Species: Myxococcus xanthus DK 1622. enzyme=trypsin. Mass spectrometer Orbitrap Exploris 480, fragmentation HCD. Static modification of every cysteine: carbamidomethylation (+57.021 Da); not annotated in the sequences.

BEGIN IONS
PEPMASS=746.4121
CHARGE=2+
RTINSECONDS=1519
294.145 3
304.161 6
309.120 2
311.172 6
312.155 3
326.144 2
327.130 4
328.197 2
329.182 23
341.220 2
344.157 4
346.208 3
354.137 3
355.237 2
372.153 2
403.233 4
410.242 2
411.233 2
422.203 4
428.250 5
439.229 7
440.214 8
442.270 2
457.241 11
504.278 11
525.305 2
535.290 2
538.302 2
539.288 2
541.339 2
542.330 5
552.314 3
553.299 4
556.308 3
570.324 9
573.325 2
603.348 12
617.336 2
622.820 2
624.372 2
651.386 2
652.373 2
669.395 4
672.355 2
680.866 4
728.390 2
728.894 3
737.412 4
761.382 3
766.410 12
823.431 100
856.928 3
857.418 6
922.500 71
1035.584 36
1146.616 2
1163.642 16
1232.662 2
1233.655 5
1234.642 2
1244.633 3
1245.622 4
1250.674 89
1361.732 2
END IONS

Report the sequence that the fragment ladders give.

The precursor ion (m/z 746.4121, charge 2+) has a neutral mass of 1490.810 Da.

y series from the C-terminal end, starting value H2O + H+ (19.018):
y2 304.161: +285.143 = perhaps E + R, or V + W (order unknown)
y3 403.233: +99.072 = V
y4 504.278: +101.045 = T
y5 603.348: +99.070 = V
y6 766.410: +163.062 = Y
y7 823.431: +57.021 = G
y8 922.500: +99.069 = V
y9 1035.584: +113.084 = L/I
y10 1163.642: +128.058 = Q
y11 1250.674: +87.032 = S
Delta mass, final y ion to intact peptide (MH+): 241.14 = perhaps L/I + Q (order unknown)

b series, read from the N-terminus, starting from a proton (1.007):
b(n) 329.182: +328.175 = an unread stretch
b(n) 457.241: +128.059 = Q
b(n) 570.324: +113.083 = L/I
b(n) 669.395: +99.071 = V

What the steps support is [241.14 Da]SQLVGYVTV[285.143 Da]; they leave the rest open. L stands for leucine or isoleucine, which have the same mass.

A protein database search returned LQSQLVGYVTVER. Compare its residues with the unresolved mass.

LQ weighs 241.143, for the gap of 241.14.
ER weighs 285.144, for the gap of 285.143.
Its calculated mass is 1490.809 Da, and the precursor gives 1490.810.

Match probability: 0.99
Matched peaks:
| m/z | ion |
|---|---|
| 304.161 | y2 |
| 311.172 | b3-H2O |
| 312.155 | b3-NH3 |
| 326.144 | int(QSQ-H2O) |
| 329.182 | b3 |
| 341.220 | int(QLV) |
| 344.157 | int(QSQ) |
| 403.233 | y3 |
| 428.250 | int(SQLV) |
| 439.229 | b4-H2O |
| 440.214 | b4-NH3 |
| 457.241 | b4 |
| 504.278 | y4 |
| 542.330 | a5 |
| 552.314 | b5-H2O |
| 553.299 | b5-NH3 |
| 570.324 | b5 |
| 573.325 | y10-H2O(2+) |
| 603.348 | y5 |
| 651.386 | b6-H2O |
| 652.373 | b6-NH3 |
| 669.395 | b6 |
| 680.866 | y12-H2O(2+) |
| 737.412 | prec-H2O(2+) |
| 766.410 | y6 |
| 823.431 | y7 |
| 922.500 | y8 |
| 1035.584 | y9 |
| 1146.616 | y10-NH3 |
| 1163.642 | y10 |
| 1232.662 | y11-H2O |
| 1233.655 | y11-NH3 |
| 1250.674 | y11 |